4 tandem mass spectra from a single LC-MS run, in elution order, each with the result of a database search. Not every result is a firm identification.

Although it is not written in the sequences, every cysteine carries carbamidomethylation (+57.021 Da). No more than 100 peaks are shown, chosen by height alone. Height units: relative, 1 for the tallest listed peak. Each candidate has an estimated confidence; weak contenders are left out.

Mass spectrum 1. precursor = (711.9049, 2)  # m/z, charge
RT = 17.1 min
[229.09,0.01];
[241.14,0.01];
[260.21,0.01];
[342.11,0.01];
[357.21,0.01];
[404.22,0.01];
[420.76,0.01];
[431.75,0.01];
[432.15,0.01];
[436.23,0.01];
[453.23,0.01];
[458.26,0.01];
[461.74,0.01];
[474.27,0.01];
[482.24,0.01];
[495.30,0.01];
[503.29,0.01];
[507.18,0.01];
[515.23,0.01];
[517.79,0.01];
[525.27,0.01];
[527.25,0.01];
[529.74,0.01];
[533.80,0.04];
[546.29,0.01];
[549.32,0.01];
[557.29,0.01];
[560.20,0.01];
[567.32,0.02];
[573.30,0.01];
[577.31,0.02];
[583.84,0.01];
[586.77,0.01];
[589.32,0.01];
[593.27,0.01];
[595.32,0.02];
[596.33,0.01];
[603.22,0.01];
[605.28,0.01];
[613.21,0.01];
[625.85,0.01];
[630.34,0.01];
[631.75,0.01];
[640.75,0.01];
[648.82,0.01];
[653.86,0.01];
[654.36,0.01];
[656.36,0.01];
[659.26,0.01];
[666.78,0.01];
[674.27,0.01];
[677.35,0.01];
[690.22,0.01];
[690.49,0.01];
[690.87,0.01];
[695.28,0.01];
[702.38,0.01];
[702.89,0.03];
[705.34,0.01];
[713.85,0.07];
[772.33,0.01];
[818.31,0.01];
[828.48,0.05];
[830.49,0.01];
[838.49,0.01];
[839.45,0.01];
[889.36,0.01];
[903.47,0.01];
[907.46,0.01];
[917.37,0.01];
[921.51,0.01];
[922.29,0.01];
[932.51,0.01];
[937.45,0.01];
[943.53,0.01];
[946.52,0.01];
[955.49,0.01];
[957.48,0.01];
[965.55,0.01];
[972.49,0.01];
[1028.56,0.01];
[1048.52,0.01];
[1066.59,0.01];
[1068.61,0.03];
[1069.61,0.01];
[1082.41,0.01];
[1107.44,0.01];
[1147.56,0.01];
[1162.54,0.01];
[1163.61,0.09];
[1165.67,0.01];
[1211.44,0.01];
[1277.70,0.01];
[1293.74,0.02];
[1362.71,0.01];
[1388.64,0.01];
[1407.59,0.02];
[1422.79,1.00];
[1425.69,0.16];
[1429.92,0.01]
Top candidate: KEVTHPQTIELK (very likely)
Mods: none; Molecular formula: C63H107N17O20; Cleavages seen: 6 of 11; Protein: DNA mismatch repair protein MutS2 (SAMN05444388_11072, A0A1M5SPA9)
Fragment assignments: 357.21 [b3]; 458.26 [b4]; 474.27 [y8-18^2]; 517.79 [b9^2]; 533.80 [y9^2]; 573.30 [b10-18^2]; 577.31 [b5-18]; 595.32 [b5]; 596.33 [b5+i]; 630.34 [b11-17^2]; 702.89 [precursor-18^2]; 828.48 [y7]; 903.47 [b8-18]; 965.55 [y8]; 1066.59 [y9]; 1163.61 [b10]; 1165.67 [y10]; 1277.70 [y11-17]; 1422.79 [precursor]

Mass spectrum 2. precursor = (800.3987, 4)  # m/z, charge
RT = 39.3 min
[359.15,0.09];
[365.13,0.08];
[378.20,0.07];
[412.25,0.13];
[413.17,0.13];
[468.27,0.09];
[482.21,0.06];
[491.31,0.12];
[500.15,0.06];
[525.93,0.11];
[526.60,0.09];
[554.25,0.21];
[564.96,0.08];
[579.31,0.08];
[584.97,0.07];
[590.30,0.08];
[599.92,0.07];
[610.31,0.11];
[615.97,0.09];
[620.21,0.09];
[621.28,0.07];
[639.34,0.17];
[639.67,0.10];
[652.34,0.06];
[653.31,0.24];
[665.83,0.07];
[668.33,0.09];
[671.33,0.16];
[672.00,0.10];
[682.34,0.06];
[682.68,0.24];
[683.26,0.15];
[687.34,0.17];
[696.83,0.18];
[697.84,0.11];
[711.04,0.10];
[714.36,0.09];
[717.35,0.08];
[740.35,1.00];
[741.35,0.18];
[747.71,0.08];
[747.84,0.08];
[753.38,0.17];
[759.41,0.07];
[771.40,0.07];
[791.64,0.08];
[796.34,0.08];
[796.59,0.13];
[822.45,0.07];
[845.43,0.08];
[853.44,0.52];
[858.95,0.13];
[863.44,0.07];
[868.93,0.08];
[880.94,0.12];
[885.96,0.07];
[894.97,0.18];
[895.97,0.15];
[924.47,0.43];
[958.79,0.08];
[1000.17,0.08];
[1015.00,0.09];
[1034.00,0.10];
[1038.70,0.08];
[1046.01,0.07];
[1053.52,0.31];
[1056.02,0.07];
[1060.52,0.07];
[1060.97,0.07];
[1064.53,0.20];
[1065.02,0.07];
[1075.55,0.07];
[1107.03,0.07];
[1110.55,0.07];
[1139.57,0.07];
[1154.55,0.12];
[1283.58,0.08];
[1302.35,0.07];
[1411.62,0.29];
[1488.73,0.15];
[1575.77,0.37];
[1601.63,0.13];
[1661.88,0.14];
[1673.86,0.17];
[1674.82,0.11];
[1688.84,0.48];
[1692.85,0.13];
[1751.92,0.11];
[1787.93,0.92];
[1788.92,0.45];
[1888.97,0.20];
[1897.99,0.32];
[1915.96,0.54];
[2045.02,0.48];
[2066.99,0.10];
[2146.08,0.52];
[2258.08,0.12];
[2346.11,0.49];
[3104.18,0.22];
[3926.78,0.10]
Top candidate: FTLNNDKKEETAPSLVQETEAISVEDYK (near certain)
Mods: none; Molecular formula: C139H220N34O52; Cleavages seen: 14 of 27; Protein: Ribonucleoside-diphosphate reductase (SAMN05444388_11141, A0A1M5T9S9)
Fragment assignments: 525.93 [b14^3]; 554.25 [y4]; 590.30 [b5]; 610.31 [b10^2]; 639.34 [b17^3]; 639.67 [b17^3+i]; 653.31 [y5]; 682.34 [b18^3]; 687.34 [b12-18^2]; 740.35 [y6]; 741.35 [y6+i]; 853.44 [y7]; 885.96 [b16-17^2]; 924.47 [y8]; 1046.01 [y19-18^2]; 1053.52 [y9]; 1064.53 [b19-18^2]; 1065.02 [b19-17^2]; 1110.55 [y20-18^2]; 1154.55 [y10]; 1283.58 [y11]; 1488.73 [b13]; 1575.77 [b14]; 1688.84 [b15]; 1692.85 [y15-18]; 1787.93 [b16]; 1788.92 [b16+i]; 1897.99 [b17-18]; 1915.96 [b17]; 2045.02 [b18]; 2146.08 [b19]; 2258.08 [b20-17]; 2346.11 [b21]

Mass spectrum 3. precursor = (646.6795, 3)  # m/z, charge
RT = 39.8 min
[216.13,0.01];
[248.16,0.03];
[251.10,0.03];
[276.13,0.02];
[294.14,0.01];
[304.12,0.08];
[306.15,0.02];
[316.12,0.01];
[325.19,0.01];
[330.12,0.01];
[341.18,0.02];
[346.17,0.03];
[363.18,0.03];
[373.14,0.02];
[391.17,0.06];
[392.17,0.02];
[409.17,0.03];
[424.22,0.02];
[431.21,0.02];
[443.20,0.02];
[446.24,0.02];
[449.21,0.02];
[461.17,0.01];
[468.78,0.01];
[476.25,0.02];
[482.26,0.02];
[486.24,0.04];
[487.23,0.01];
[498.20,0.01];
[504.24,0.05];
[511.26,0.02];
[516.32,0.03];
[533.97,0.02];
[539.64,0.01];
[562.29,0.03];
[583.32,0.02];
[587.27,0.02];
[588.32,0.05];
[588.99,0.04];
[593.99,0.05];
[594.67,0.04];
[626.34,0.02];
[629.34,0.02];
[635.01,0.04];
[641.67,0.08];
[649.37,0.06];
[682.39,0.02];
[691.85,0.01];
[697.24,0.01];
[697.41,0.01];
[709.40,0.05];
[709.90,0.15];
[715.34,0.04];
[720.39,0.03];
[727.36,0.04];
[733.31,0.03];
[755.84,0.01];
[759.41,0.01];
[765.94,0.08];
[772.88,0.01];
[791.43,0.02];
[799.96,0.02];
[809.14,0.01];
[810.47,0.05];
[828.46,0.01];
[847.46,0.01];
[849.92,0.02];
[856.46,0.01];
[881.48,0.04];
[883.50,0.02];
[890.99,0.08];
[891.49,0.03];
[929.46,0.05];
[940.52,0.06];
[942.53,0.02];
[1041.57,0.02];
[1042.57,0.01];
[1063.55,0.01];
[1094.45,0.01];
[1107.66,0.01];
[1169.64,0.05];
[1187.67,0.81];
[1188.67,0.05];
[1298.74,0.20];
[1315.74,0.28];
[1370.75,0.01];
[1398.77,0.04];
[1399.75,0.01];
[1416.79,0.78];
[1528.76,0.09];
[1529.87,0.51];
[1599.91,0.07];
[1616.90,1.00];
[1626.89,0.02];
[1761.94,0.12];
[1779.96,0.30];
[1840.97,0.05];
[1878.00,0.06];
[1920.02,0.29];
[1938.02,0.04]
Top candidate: GTYSLTQPTIRPIFDTK (near certain)
Mods: none; Molecular formula: C88H140N22O27; Cleavages seen: 9 of 16; Protein: Quinol:cytochrome c oxidoreductase iron-sulfur protein (SAMN05444388_101280, A0A1M5G6W1)
Fragment assignments: 248.16 [y2]; 251.10 [int(YS)]; 294.14 [a3]; 304.12 [b3-18]; 363.18 [y3]; 391.17 [b4-18]; 392.17 [b4-18+i]; 409.17 [b4]; 504.24 [b5-18]; 539.64 [y14^3]; 593.99 [y15^3]; 649.37 [y11-18^2]; 720.39 [y6]; 799.96 [y14-18^2]; 881.48 [y15-18^2]; 1187.67 [y10]; 1188.67 [y10+i]; 1315.74 [y11]; 1398.77 [y12-18]; 1399.75 [y12-17]; 1416.79 [y12]; 1529.87 [y13]; 1616.90 [y14]; 1761.94 [y15-18]; 1779.96 [y15]; 1938.02 [precursor]

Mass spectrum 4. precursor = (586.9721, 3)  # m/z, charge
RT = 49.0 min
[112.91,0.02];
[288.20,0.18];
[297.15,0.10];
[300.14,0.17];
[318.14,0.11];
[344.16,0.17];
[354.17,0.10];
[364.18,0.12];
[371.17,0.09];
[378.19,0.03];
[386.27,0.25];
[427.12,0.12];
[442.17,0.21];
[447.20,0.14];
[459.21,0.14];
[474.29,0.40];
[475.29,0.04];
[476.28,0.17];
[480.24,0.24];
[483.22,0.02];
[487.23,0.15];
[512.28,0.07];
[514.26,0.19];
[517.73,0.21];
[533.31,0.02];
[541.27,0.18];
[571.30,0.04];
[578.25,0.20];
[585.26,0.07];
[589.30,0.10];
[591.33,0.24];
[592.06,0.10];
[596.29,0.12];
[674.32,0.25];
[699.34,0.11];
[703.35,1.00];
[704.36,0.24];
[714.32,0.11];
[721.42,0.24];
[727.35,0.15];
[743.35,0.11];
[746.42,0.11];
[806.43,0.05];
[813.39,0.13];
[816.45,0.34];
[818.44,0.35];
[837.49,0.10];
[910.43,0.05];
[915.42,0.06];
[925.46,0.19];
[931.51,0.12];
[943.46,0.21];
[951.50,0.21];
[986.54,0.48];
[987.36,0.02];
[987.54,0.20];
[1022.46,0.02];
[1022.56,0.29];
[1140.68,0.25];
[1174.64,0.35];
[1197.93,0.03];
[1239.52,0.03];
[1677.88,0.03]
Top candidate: AAMGQQSVGIIDNWLR (toss-up); AAMGQQSVGIIDNWIR (toss-up)
Fragment assignments, assuming the first: 288.20 [y2]; 459.21 [b5]; 474.29 [y3]; 475.29 [y3+i]; 571.30 [y4-17]; 703.35 [y5]; 816.45 [y6]; 925.46 [b10-18]; 943.46 [b10]; 986.54 [y8]; 987.54 [y8+i]

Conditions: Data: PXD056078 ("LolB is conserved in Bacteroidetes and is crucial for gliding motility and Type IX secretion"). Sample origin: Flavobacterium johnsoniae. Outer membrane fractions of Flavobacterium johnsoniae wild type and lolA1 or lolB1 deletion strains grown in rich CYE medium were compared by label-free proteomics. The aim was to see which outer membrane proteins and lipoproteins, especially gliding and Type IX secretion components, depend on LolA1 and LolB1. Digestion was done with trypsin. Mass spectrometer used: timsTOF Pro.